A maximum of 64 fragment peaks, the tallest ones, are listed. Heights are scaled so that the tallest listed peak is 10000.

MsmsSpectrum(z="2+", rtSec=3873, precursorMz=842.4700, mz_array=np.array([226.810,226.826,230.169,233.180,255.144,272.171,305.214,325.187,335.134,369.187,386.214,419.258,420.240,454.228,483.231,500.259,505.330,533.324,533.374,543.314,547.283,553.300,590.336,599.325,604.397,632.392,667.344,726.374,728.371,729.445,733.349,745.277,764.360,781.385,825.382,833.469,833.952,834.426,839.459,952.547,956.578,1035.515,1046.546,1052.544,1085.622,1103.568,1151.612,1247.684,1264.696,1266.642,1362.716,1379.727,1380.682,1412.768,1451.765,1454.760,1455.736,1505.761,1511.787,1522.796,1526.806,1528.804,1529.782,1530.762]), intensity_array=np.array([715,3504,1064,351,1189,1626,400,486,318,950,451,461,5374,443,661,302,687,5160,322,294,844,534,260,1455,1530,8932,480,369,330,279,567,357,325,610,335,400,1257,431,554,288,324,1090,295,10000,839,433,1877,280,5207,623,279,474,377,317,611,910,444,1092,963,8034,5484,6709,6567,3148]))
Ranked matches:
- [+304.2071]-DLVPLNEVNNPR, probability 99%
Modified residues: a TMTpro tag on the N-terminus
Chemical formula: C67[13C]7H123N19[15N]2O23
Calculated monoisotopic mass: 1682.9276 Da
Precursor error: -1.3 ppm
Explained intensity: 52%
Bonds covered: 9 of 11
From protein: Sigma factor sigB regulation protein rsbU (rsbU, Q6MKI6)
Protein's organism: Bdellovibrio bacteriovorus
What each peak is: 272.171 -> y(2), 386.214 -> y(3), 500.259 -> y(4), 599.325 -> y(5), 728.371 -> y(6), 1052.544 -> y(9), 1151.612 -> y(10), 1264.696 -> y(11), 420.240 -> b(1), 533.324 -> b(2), 632.392 -> b(3), 729.445 -> b(4), 956.578 -> b(6), 1085.622 -> b(7), 1412.768 -> b(10), 255.144 -> y(2)-17, 369.187 -> y(3)-17, 483.231 -> y(4)-17, 825.382 -> y(7)-17, 1035.515 -> y(9)-17, 505.330 -> a(2), 604.397 -> a(3), 833.469 -> precursor-18^2, 833.952 -> precursor-17^2, 325.187 -> internal PLN, 454.228 -> internal PLNE, 553.300 -> internal PLNEV, 667.344 -> internal PLNEVN, 305.214 -> whole tag

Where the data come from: Species sampled: Bdellovibrio bacteriovorus HD100. The sample: strain: HD100 and K-12 MG1655; material: cell pellet; genotype: wild type; medium: Ca/HEPES buffer. Cleaved with trypsin. Spectrometer: Orbitrap Fusion Lumos.